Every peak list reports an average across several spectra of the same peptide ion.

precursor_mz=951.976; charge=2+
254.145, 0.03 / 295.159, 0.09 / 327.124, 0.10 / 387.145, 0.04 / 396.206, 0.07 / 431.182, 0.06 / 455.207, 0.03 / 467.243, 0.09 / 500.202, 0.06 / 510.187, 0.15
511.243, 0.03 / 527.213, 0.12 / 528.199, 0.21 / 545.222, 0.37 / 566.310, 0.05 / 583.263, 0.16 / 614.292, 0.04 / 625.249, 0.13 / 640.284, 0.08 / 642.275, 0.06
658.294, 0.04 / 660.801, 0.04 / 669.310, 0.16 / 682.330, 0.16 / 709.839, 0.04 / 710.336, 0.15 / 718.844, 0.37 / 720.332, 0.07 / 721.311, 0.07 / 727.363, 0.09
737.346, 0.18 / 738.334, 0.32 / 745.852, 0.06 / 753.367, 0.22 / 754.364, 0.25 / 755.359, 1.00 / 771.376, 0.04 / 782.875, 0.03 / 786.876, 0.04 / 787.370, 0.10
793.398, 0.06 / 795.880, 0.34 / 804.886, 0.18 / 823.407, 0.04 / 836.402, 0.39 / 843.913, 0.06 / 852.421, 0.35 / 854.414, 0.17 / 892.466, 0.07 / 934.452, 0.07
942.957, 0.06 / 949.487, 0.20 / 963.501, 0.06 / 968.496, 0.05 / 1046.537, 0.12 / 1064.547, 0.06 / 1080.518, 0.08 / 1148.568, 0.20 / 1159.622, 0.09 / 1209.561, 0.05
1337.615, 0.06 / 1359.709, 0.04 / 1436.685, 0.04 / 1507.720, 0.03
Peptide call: QSQSNPLPVEEQVATIY
Certainty: 99%
Other possibilities: n/a
Elemental formula: C83H131N21O30 | Bond coverage: 10 of 16 | Protein's organism: Zea mays | Residues the ladder does not order: Q1-S4, P8-E10, I16-Y17
Fragment ions:
254.145, 0.03 none / 295.159, 0.09 y2 / 327.124, 0.10 b3-NH3 / 387.145, 0.04 EEQ internal / 396.206, 0.07 y3 / 431.182, 0.06 b4 / 455.207, 0.03 PVEE internal / 467.243, 0.09 y4 / 500.202, 0.06 none / 510.187, 0.15 none
511.243, 0.03 none / 527.213, 0.12 b5-H2O / 528.199, 0.21 b5-NH3 / 545.222, 0.37 b5 / 566.310, 0.05 y5 / 583.263, 0.16 PVEEQ internal / 614.292, 0.04 none / 625.249, 0.13 b6-NH3 / 640.284, 0.08 none / 642.275, 0.06 b6
658.294, 0.04 none / 660.801, 0.04 none / 669.310, 0.16 none / 682.330, 0.16 PVEEQV internal / 709.839, 0.04 none / 710.336, 0.15 none / 718.844, 0.37 none / 720.332, 0.07 none / 721.311, 0.07 none / 727.363, 0.09 a7
737.346, 0.18 b7-H2O / 738.334, 0.32 b7-NH3 / 745.852, 0.06 none / 753.367, 0.22 none / 754.364, 0.25 none / 755.359, 1.00 b7 / 771.376, 0.04 none / 782.875, 0.03 none / 786.876, 0.04 none / 787.370, 0.10 none
793.398, 0.06 none / 795.880, 0.34 none / 804.886, 0.18 none / 823.407, 0.04 y7 / 836.402, 0.39 none / 843.913, 0.06 none / 852.421, 0.35 none / 854.414, 0.17 none / 892.466, 0.07 none / 934.452, 0.07 b9-NH3
942.957, 0.06 precursor-H2O²⁺ / 949.487, 0.20 none / 963.501, 0.06 none / 968.496, 0.05 none / 1046.537, 0.12 none / 1064.547, 0.06 none / 1080.518, 0.08 b10 / 1148.568, 0.20 y10 / 1159.622, 0.09 none / 1209.561, 0.05 b11
1337.615, 0.06 b12 / 1359.709, 0.04 none / 1436.685, 0.04 b13 / 1507.720, 0.03 b14

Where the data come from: This one is from Zea mays. The experiment used CID for fragmentation.